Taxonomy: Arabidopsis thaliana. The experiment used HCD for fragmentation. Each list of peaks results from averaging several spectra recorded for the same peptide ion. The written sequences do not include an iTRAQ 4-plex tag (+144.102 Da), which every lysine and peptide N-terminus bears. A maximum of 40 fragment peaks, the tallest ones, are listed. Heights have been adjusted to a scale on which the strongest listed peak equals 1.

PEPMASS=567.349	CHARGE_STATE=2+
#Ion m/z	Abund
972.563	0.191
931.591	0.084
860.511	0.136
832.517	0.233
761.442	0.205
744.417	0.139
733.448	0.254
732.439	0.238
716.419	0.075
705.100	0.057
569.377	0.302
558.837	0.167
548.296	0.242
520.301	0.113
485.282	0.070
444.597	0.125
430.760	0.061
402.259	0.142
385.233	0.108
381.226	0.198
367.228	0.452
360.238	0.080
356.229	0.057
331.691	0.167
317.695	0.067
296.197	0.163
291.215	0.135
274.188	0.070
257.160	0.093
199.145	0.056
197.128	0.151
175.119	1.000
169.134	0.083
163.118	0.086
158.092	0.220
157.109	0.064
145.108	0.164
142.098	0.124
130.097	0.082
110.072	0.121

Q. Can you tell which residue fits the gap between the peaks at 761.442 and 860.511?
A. The spacing of 99.069 matches valine (V), whose residue mass is 99.068.

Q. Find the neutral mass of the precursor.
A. 1132.683 Da [(m/z − 1.00728) × 2].

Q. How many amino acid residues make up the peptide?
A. 8 amino acid residues.

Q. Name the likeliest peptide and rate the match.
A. TRYPVVVR, 0.99

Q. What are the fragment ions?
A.
mz,ion
175.12,y1+
274.19,y2+
569.38,y5+
732.44,y6+
402.26,b2+
331.69,b4++
761.44,b5+
381.23,b5++
860.51,b6+
430.76,b6++
157.11,y1-H2O+
158.09,y1-NH3+
257.16,y2-NH3+
356.23,y3-NH3+
385.23,b2-NH3+
548.30,b3-NH3+
744.42,b5-NH3+
733.45,a5+
832.52,a6+
558.84,p-NH3++
169.13,int. PV-CO
197.13,int. PV
199.15,int. VV
296.20,int. PVV
145.11,tag ion

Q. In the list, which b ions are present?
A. b2, b4, b5 and b6.

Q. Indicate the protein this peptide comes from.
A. Photosystem I reaction center subunit IV A, chloroplastic (PSAE1, Q9S831), residues 112 to 119; the same sequence is also encoded elsewhere (other genes: 1).

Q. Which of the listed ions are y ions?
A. y1, y2, y5 and y6.